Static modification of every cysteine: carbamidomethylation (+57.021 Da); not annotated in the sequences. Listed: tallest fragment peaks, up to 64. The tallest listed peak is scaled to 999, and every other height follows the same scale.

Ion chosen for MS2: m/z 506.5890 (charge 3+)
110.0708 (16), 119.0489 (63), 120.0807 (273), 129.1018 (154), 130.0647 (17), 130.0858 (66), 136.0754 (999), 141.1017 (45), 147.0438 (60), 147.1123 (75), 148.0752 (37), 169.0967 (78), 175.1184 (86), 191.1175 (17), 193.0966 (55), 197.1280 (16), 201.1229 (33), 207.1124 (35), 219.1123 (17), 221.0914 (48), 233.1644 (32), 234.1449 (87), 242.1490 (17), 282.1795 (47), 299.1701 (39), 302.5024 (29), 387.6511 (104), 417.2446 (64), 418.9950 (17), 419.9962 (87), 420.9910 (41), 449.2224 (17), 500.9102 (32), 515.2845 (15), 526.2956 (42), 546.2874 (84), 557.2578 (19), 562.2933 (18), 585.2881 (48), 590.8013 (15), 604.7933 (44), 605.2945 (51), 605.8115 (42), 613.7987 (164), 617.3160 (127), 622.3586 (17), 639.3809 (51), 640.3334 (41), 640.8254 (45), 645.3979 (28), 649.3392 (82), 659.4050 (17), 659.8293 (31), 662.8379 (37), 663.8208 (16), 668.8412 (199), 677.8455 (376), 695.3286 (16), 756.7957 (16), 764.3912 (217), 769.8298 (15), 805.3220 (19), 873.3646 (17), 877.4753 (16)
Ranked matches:
- YGSSLLDVIQSGLK plus a calcium ion in place of two protons (+37.947 Da), site not determined (prob. 0.40)
- something unlisted (prob. 0.60)
Neutral mass: 1516.745 Da
Assigned peaks:
m/z 129.10: y1-H2O
m/z 130.09: y1-NH3
m/z 136.08: immonium Y
m/z 147.11: y1
m/z 193.10: a2
m/z 201.12: SL internal
m/z 221.09: b2
m/z 242.15: IQ internal
m/z 449.22: y8²⁺
m/z 500.91: precursor-NH3³⁺
m/z 515.28: y5-NH3
m/z 605.81: y11²⁺
m/z 640.33: y12-H2O²⁺
m/z 640.83: y12-NH3²⁺
m/z 645.40: y6
m/z 649.34: y12²⁺
m/z 668.84: y13-H2O²⁺
m/z 677.85: y13²⁺
m/z 873.36: b8

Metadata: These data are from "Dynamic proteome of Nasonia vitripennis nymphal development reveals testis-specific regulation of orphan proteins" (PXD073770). Species of origin: Nasonia vitripennis. The enzyme used for digestion was trypsin. Measurements were performed with Q Exactive HF as the instrument.